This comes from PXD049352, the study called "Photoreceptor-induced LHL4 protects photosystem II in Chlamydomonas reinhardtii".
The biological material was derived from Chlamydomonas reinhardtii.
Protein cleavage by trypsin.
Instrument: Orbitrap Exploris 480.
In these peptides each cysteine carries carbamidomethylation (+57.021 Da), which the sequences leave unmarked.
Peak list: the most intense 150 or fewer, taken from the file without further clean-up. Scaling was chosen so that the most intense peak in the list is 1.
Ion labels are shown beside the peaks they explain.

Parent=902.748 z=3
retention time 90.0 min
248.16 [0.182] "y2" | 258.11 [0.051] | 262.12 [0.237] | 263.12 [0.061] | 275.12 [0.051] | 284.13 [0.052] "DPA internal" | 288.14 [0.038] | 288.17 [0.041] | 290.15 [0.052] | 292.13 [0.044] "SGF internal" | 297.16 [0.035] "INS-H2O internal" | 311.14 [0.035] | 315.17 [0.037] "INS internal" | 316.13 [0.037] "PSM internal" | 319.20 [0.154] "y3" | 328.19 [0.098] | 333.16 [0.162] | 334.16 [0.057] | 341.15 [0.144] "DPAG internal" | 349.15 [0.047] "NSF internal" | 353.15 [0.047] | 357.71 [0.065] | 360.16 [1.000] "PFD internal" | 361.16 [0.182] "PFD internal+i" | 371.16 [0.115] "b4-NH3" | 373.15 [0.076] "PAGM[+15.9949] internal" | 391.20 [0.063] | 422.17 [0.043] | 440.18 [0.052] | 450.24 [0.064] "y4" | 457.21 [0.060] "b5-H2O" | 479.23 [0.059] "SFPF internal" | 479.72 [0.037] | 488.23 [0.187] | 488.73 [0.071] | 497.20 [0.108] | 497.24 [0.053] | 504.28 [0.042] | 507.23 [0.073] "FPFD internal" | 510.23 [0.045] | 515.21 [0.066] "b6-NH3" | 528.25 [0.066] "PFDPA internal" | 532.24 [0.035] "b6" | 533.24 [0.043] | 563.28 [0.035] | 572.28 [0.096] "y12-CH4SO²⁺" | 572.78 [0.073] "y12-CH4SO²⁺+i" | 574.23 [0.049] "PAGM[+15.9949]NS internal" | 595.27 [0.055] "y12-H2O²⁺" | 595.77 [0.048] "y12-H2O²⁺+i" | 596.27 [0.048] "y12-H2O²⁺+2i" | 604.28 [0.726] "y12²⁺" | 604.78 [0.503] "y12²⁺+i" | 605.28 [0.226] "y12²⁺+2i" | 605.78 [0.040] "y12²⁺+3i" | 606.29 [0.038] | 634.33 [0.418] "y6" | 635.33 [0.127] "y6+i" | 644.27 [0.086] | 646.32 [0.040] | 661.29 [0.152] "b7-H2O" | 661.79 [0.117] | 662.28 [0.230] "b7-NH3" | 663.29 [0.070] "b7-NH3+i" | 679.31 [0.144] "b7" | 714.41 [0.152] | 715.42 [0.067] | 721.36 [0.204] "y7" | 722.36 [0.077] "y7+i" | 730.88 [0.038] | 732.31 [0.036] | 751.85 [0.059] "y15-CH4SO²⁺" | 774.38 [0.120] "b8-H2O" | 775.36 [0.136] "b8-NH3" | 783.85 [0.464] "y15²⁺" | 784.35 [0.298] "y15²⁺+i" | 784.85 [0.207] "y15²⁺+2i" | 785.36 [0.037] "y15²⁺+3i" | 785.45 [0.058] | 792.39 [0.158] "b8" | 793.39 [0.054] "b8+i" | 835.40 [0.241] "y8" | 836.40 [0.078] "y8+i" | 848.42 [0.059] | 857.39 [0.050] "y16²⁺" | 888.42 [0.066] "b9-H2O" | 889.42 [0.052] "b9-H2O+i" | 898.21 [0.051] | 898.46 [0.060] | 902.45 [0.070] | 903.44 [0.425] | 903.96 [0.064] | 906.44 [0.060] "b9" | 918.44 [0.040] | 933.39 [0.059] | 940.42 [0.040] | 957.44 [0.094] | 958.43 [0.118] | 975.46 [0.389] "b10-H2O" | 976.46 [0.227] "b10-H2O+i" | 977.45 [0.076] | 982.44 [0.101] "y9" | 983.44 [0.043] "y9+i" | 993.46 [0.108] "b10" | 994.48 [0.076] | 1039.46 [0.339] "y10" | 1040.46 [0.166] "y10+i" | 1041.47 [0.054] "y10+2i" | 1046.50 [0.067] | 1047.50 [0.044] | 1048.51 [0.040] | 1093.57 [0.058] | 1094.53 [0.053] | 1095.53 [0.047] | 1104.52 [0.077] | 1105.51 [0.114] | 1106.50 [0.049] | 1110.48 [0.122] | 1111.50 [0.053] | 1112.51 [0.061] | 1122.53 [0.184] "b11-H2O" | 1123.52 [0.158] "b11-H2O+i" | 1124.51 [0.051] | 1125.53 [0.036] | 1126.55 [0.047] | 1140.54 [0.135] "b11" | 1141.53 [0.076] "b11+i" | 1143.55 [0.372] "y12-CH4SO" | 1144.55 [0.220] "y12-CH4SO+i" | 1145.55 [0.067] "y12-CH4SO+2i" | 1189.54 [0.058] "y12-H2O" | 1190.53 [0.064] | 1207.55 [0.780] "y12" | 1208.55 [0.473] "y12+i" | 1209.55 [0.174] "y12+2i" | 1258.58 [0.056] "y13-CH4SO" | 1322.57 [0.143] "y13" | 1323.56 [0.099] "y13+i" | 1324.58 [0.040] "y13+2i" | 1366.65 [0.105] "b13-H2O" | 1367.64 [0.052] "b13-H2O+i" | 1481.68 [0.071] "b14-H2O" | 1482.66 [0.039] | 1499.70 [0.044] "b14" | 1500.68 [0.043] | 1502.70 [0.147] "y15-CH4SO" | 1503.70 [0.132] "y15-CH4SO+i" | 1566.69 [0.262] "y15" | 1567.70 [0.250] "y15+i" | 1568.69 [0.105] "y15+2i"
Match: QTGTSGFINSFPFDPAGM[+15.9949]NSPSMATK
Confidence: high, 99%
Modified residues: oxidation on M18
Intensity explained: 74%
Bond coverage: 16 of 25
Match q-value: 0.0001
Measured neutral mass: 2705.222 Da